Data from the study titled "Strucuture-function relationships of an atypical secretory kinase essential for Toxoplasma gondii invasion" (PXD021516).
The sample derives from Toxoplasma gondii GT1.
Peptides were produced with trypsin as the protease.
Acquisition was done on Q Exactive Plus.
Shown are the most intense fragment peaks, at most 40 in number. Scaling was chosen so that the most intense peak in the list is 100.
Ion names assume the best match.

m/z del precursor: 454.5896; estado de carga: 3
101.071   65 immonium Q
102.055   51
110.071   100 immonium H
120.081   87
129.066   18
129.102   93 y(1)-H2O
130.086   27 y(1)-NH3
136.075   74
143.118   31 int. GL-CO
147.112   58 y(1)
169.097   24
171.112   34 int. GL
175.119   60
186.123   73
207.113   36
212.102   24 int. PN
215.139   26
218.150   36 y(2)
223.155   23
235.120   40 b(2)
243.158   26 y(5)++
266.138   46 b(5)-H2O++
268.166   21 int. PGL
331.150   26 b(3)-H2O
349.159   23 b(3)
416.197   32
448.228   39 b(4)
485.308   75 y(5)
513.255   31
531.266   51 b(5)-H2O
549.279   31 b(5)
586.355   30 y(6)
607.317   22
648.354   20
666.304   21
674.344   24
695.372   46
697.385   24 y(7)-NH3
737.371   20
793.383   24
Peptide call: HPNVTVQTPGLAK [confident, 99%]
PTMs: none
Calculated monoisotopic mass: 1360.7463 Da
Precursor mass error: +0.5 ppm
Explained intensity: 56%
Bonds covered: 8 of 12
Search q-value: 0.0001
Protein match: P-type sodium-transporting ATPase4 (TGGT1_278660, S7UZZ0)
Residues: 1157-1169
Species: Toxoplasma gondii
Precursor neutral mass: 1360.747 Da